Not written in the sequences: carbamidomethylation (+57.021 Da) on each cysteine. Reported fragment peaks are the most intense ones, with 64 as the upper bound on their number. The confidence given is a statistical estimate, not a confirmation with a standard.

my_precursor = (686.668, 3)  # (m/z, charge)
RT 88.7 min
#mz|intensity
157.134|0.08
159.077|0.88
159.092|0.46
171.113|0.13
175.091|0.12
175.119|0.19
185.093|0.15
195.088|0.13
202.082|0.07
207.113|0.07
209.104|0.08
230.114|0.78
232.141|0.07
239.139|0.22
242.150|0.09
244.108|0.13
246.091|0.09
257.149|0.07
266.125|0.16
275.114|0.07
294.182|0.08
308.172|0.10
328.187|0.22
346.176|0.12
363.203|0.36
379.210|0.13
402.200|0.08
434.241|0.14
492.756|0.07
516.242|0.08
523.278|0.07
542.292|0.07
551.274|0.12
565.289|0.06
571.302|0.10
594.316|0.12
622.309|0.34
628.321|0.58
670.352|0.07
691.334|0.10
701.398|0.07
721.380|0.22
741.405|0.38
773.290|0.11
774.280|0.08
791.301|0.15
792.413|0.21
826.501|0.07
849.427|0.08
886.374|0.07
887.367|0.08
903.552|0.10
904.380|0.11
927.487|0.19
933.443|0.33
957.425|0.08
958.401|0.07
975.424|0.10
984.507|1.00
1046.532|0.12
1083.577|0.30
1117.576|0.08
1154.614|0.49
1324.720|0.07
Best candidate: TGAMNSGDGIAVGWLGHAS[Dehydrated]FK (good)
Elemental formula: C91H136N26O27S
Intensity explained: 69%
Backbone bonds with an ion: 15 of 20
Species: Chlamydomonas reinhardtii
Neutral mass: 2056.982 Da
Assigned peaks:
b2 159.077
immonium W 159.092
int(GI) 171.113
int(GH) 195.088
int(NS) 202.082
int(HA) 209.104
b3 230.114
int(GIA) 242.150
int(GW) 244.108
int(MN) 246.091
int(GHA) 266.125
y2 294.182
int(LGH) 308.172
y3-17 346.176
y3 363.203
int(LGHA) 379.210
y4 434.241
y9(2+) 492.756
y10(2+) 542.292
y5 571.302
y6 628.321
y7 741.405
b9-18 773.290
b9-17 774.280
b9 791.301
y17(2+) 849.427
b10-18 886.374
b10-17 887.367
b10 904.380
y8 927.487
b11-17 958.401
b11 975.424
y9 984.507
y10 1083.577
y11 1154.614
y13 1324.720

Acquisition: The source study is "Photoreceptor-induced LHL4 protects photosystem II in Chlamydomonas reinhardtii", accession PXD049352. Material from Chlamydomonas reinhardtii was analysed. The study examines how the LHC-like protein LHL4, induced by UV-B and blue light photoreceptor signalling in Chlamydomonas reinhardtii, protects photosystem II under light stress. Crosslinking mass spectrometry was applied to LHL4-containing blue native gel bands from thylakoids to map its interaction with monomeric photosystem II core complexes. Protease for the digest: trypsin. Tandem mass spectra were obtained on Orbitrap Exploris 480.